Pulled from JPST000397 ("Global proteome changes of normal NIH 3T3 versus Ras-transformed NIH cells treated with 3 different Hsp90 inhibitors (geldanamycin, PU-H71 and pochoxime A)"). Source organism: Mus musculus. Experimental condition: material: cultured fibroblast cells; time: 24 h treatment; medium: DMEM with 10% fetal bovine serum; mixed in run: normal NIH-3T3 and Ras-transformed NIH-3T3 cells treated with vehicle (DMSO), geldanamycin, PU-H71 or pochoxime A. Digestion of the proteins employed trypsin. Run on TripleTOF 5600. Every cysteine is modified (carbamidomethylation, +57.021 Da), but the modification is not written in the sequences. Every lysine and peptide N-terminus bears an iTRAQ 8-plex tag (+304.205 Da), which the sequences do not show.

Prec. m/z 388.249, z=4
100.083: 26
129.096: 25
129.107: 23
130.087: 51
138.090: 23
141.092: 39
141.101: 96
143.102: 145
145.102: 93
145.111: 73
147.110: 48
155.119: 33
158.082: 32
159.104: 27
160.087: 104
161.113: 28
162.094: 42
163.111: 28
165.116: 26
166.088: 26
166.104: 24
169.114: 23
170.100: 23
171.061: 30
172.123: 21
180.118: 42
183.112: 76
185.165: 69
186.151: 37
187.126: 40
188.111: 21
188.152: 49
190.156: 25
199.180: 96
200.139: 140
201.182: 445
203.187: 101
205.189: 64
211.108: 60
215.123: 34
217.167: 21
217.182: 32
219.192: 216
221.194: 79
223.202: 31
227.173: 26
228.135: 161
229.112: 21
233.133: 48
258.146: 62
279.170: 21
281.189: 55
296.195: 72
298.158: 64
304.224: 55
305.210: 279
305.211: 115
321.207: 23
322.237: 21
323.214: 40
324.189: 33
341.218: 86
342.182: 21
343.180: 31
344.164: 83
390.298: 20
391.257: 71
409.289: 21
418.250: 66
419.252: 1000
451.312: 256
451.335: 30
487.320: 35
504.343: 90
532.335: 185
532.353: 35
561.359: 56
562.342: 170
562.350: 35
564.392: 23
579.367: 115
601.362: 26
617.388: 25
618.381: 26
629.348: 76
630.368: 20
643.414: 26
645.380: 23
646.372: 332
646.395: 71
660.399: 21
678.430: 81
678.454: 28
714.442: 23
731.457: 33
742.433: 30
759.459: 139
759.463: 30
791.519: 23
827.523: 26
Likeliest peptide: NINLIVQK (confidence 99%)
Modified residues: only the fixed ones; Matched intensity: 36%; Backbone bonds with an ion: 7 of 7; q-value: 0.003; Order taken from the database: none
Assigned peaks:
  451.312 y1+ +K
  579.367 y2+ +Q
  678.454 y3+ +V
  791.519 y4+ +I
  419.252 b1+ +N
  532.335 b2+ +I
  646.372 b3+ +N
  759.463 b4+ +L
  561.359 y2-H2O+
  562.350 y2-NH3+
  629.348 b3-NH3+
  742.433 b4-NH3+
  391.257 a1+
  504.343 a2+
  618.381 a3+
  305.210 intact tag